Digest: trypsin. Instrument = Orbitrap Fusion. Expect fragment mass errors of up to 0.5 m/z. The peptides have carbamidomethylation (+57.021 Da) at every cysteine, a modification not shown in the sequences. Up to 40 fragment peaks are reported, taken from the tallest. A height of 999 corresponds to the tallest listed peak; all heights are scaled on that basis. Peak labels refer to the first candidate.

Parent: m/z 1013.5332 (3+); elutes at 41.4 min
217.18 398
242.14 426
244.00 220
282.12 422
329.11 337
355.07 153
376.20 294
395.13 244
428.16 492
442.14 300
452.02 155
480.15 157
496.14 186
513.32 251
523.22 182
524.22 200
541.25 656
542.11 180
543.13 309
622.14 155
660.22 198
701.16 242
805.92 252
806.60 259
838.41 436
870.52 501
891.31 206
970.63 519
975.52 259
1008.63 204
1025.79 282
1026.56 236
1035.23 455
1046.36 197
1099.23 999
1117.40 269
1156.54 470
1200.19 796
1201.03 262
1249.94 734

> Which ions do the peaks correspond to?
376.20 y3; 838.41 y7; 975.52 y8; 1046.36 y9; 1117.40 y10; 701.16 y13²⁺; 805.92 y15²⁺; 870.52 y16²⁺; 970.63 y18²⁺; 1035.23 y19²⁺; 1099.23 y21²⁺; 1156.54 y22²⁺; 1200.19 y23²⁺; 1249.94 y24²⁺; 428.16 b4; 541.25 b5; 282.12 b3-H2O; 523.22 b5-H2O; 513.32 a5; 524.22 b5-NH3 or y9²⁺; 542.11 b5 iso1

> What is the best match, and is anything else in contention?
1. VSLQIVSDGAETVEPLLAVAAHFVTDSNR (99%)

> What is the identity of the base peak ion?
The annotation at m/z 1099.23 is y21²⁺, which stands for the last 21 residues (GAETVEPLLAVAAHFVTDSNR), charge 2+.

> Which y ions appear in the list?
y3, y7, y8, y9, y10, y13, y15, y16, y18, y19, y21, y22, y23 and y24.

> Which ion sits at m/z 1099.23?
The annotation at m/z 1099.23 is y21²⁺, which stands for the last 21 residues (GAETVEPLLAVAAHFVTDSNR), charge 2+.